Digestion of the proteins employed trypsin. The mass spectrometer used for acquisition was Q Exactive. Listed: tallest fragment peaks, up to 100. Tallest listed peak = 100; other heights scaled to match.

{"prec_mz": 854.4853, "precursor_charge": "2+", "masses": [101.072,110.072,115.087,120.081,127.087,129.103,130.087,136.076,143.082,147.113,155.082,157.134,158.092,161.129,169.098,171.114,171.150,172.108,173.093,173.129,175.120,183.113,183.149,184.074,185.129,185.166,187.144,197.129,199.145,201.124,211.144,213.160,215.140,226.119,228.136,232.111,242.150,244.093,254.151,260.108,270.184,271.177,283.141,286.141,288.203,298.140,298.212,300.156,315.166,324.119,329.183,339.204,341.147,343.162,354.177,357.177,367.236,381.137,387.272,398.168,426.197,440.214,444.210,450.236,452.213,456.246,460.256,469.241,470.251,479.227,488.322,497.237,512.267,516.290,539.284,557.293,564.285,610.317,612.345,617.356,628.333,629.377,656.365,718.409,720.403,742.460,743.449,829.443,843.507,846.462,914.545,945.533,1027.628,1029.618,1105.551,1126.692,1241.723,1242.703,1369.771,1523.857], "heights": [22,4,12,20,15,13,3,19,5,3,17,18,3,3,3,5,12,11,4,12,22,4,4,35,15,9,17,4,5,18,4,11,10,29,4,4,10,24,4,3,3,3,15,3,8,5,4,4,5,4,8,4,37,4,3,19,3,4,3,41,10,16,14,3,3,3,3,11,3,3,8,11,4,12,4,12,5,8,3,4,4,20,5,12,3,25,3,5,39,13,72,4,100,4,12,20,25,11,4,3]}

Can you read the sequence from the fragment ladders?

Precursor (2+) at m/z 854.4853: neutral mass 1706.956 Da.

The y-ion series, read from the C-terminus, with a start of 19.018 (water plus a proton):
y1 175.120: +156.102 = R
y2 288.203: +113.083 = L/I
y4 516.290: +228.087 = a gap that fits M + P, or N + N (order open)
y5 629.377: +113.087 = L/I
y6 742.460: +113.083 = L/I
y7 843.507: +101.047 = T
y8 914.545: +71.038 = A
y9 1027.628: +113.083 = L/I
y10 1126.692: +99.064 = V
y11 1241.723: +115.031 = D
y12 1369.771: +128.048 = Q
y14 1523.857: +154.086 = a gap that fits G + P (order open)
Step from the last y ion to MH+: 184.11 = a gap that fits A + L/I (order open)

b ladder as read from the N-terminus, with a proton (1.007) as the base:
b2 185.129: +184.122 = a gap that fits A + L/I (order open)
b3 242.150: +57.021 = G
b4 339.204: +97.054 = P

Reading, N- to C-terminus: [gap 184.122]GPQDVLATLL[gap 228.087]LR (unresolved stretches are given as masses). Read L as L or I.

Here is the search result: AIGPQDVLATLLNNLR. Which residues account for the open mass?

The gap of 184.122 is AI, calculated 184.121.
The gap of 228.087 is NN, calculated 228.086.
Total: 1706.968 Da calculated, 1706.956 Da from the precursor.

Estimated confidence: high, 90%
Ions assigned:
101.072: imm Q
157.134: a2
158.092: y1-NH3
175.120: y1
185.129: b2
242.150: b3
271.177: y2-NH3
283.141: internal GPQ
288.203: y2
339.204: b4
341.147: internal PQD
343.162: internal QDV
398.168: internal GPQD
440.214: internal PQDV
450.236: b5-NH3
456.246: internal QDVL
516.290: y4
564.285: b6-H2O
612.345: y5-NH3
629.377: y5
742.460: y6
843.507: y7
914.545: y8
1027.628: y9
1126.692: y10
1241.723: y11
1369.771: y12
1523.857: y14